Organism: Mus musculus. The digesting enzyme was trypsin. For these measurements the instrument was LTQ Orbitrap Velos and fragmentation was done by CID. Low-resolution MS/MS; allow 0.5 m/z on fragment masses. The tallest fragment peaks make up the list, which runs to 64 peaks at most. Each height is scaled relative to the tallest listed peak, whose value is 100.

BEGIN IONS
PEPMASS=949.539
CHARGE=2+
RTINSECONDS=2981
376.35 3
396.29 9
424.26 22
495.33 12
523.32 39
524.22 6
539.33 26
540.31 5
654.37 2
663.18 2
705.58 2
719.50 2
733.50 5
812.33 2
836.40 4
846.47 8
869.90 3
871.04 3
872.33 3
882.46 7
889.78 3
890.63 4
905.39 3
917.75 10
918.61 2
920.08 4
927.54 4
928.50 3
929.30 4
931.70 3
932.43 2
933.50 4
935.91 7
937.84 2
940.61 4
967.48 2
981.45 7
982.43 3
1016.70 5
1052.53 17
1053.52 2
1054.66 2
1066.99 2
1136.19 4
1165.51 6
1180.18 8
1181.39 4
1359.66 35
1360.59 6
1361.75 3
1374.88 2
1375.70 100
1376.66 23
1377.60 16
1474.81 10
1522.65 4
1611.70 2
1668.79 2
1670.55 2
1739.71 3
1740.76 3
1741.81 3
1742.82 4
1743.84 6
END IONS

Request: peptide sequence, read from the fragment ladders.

From precursor m/z 949.539 and charge 2+, the neutral mass comes to 1897.063 Da.

Reading from the C-terminal end, the y series starts at water plus a proton (19.018):
y1 376.35: +357.33 = K(+229.16)
y2 539.33: +162.98 = Y
y3 654.37: +115.04 = D
y4 882.46: +228.09 = C(+125.05)
y5 981.45: +98.99 = V
y6 1052.53: +71.08 = A
y7 1165.51: +112.98 = L/I
y9 1375.70: +210.19 = maybe L/I + P; order not shown
y10 1474.81: +99.11 = V
Mass difference, last y ion to MH+: 423.26 = maybe G + H, or P + P, after taking off the terminal +229.16; order not shown

b series, read from the N-terminus, starting from a proton (1.007):
b2 424.26: +423.25 = maybe G + H, or P + P, after taking off the terminal +229.16; order not shown
b3 523.32: +99.06 = V
b5 733.50: +210.18 = maybe L/I + P; order not shown
b6 846.47: +112.97 = L/I
b7 917.75: +71.28 = A
b8 1016.70: +98.95 = V
b10 1359.66: +342.96 = maybe C(+125.05) + D; order not shown
b11 1522.65: +162.99 = Y
Interval from the last b ion to the full peptide (MH+ less H2O): 357.41 = K(+229.16)

The steps fix {423.25}V{210.18}LAVC(nem)DYK(tmt), where a mass stands for residues that they leave open. L is written for L/I.

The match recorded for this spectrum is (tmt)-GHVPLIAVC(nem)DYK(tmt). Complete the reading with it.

(tmt)-GH accounts for the 423.25 gap (calc. 423.243).
PL accounts for the 210.18 gap (calc. 210.137).
Total: 1897.054 Da calculated, 1897.063 Da from the precursor.

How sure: confident, 99%
Matched peaks: 376.35 is y1; 539.33 is y2; 654.37 is y3; 882.46 is y4; 981.45 is y5; 1052.53 is y6; 1165.51 is y7; 1375.70 is y9; 1474.81 is y10; 424.26 is b2; 523.32 is b3; 733.50 is b5; 846.47 is b6; 917.75 is b7; 1016.70 is b8; 1359.66 is b10; 1522.65 is b11; 396.29 is a2; 495.33 is a3; 705.58 is a5; 940.61 is prec-H2O(2+); 524.22 is b3 13C; 540.31 is y2 13C; 918.61 is b7 13C; 982.43 is y5 13C; 1053.52 is y6 13C; 1360.59 is b10 13C; 1376.66 is y9 13C